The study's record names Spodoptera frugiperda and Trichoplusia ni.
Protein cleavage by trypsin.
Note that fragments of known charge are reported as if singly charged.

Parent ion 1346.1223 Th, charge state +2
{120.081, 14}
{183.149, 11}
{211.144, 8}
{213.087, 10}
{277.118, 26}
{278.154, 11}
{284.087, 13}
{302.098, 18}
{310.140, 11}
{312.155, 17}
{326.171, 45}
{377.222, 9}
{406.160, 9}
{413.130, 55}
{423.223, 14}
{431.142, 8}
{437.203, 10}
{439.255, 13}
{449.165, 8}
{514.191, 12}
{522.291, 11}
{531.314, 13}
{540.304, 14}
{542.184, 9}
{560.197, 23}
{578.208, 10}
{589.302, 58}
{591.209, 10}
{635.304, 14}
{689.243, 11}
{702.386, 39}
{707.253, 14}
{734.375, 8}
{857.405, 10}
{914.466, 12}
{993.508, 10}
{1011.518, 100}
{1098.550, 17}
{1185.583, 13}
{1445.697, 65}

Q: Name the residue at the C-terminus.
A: Lysine, written K.

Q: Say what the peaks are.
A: y2 (278.15), y3 (377.22), y5 (589.30), y6 (702.39), y8 (914.47), y9 (1011.52), y10 (1098.55), y11 (1185.58), y13 (1445.70), b3 (302.10), b4 (431.14), b5 (578.21), b6 (707.25), y9-H2O (993.51), b3-H2O (284.09), b4-H2O (413.13), b5-H2O (560.20), b6-H2O (689.24), int. PL-CO (183.15), int. PL (211.14), int. PD (213.09), int. EF (277.12), int. PPD (310.14), int. PDV (312.16), int. PLD (326.17), int. EFE (406.16), int. PPDL (423.22), int. PLDL (439.26), int. N[Deamidated]GEF (449.17), int. PLDLT (540.30), int. PPDLPD (635.30), F immonium (120.08)

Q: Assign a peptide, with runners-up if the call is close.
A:
1) EN[Deamidated]GEFEPLDLTPYSSPPDLPDVMK, 95%